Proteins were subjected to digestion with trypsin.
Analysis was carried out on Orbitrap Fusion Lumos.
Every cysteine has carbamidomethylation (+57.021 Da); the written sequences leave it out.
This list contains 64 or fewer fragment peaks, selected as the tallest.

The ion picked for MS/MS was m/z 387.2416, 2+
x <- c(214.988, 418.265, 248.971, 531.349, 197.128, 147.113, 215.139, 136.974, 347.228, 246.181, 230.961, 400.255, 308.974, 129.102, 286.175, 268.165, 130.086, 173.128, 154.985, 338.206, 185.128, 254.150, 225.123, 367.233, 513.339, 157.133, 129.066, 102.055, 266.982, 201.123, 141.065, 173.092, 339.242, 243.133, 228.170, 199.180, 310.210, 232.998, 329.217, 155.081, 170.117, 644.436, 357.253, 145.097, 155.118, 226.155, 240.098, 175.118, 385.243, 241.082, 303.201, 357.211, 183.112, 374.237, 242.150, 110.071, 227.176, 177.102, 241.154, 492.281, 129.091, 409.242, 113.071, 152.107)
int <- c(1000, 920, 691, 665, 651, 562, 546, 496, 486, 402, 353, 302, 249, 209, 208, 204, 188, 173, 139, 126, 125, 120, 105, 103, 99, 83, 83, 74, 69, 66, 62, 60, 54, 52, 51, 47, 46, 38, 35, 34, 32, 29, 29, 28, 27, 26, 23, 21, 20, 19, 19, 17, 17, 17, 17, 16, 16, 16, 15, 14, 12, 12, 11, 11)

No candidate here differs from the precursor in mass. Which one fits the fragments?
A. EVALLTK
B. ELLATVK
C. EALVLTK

B, which is ELLATVK. Series b and y, matched ions: 2 for A, 7 for B and 2 for C.

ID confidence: 99%
Peaks accounted for: y1+ (147.11); y2+ (246.18); y3+ (347.23); y4+ (418.27); y5+ (531.35); y6+ (644.44); b2+ (243.13); y1-H2O+ (129.10); y1-NH3+ (130.09); y2-H2O+ (228.17); y3-H2O+ (329.22); y4-H2O+ (400.26); y4-NH3++ (201.12); y5-H2O+ (513.34); b2-H2O+ (225.12); b3-H2O+ (338.21); b4-H2O+ (409.24); a1+ (102.06); a2+ (215.14); internal-AT-CO (145.10); internal-AT-H2O (155.08); internal-LA-CO (157.13); internal-AT (173.09); internal-LA (185.13); internal-LL-CO (199.18); internal-LL (227.18); internal-LAT-H2O (268.17); internal-LAT (286.18); internal-LATV (385.24)